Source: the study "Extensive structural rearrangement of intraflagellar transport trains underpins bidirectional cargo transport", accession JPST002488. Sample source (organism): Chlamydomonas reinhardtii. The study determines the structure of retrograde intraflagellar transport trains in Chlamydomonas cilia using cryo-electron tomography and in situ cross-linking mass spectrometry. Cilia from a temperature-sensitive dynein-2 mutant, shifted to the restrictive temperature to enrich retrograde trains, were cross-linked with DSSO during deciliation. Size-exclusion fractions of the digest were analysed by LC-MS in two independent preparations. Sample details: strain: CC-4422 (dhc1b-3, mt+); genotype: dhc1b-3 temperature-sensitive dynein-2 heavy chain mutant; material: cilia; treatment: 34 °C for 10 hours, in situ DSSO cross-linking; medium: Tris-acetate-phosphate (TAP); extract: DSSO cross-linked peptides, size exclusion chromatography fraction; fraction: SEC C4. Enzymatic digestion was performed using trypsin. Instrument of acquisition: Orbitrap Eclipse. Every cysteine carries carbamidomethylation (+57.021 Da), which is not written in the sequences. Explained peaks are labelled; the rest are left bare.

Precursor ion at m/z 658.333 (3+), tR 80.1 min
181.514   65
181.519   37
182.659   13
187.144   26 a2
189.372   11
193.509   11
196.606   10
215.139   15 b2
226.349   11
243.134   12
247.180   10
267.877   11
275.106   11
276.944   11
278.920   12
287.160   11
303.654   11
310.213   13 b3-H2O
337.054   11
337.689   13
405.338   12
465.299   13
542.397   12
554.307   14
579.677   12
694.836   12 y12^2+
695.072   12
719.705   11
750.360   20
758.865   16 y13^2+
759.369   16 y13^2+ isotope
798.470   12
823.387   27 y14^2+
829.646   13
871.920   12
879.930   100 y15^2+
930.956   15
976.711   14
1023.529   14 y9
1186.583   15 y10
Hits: {"LTLEQAMYHFISGYTAK": "90%"}
Elemental formula: C91H137N21O26S; Monoisotopic mass: 1971.9764 Da; Intensity explained: 36%; Cleavages seen: 6 of 16; Taxon: Chlamydomonas reinhardtii; Residues whose order the peaks leave open: L1-T2, A6-M7, H9-K17